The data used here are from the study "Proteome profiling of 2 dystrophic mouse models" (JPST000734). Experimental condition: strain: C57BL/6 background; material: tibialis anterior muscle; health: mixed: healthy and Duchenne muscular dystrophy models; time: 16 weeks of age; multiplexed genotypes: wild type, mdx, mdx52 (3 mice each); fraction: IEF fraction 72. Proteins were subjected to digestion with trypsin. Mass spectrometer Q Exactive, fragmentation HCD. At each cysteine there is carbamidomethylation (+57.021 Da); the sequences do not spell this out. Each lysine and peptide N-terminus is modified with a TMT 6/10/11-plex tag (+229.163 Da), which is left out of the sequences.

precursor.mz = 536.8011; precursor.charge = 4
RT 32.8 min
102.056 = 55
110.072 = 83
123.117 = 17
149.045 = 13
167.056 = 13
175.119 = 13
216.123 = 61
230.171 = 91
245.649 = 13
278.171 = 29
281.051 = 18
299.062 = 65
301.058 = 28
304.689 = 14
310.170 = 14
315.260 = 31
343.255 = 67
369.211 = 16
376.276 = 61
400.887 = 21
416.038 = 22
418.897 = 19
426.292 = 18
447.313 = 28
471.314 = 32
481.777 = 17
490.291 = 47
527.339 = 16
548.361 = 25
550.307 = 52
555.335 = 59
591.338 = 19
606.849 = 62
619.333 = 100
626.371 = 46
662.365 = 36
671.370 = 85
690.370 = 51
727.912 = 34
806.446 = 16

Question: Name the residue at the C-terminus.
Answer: It is lysine (K).

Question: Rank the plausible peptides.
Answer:
1) IM[Oxidation]EAIELHREETAK | 0.99

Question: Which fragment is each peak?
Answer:
102.056	imm E
110.072	imm H
230.171	intact tag
315.260	a1
343.255	b1
376.276	y1
426.292	b2-CH4SO
447.313	y2
481.777	y6++
490.291	b2
548.361	y3
550.307	y7++
555.335	b3-CH4SO
591.338	a3
606.849	y8++
619.333	b3
626.371	b4-CH4SO
662.365	y9-H2O++
671.370	y9++
690.370	b4
727.912	y10++
806.446	y5

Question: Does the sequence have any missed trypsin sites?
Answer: No cut occurred after R9, so the count is 1.

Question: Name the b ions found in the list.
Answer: b1, b2, b3 and b4.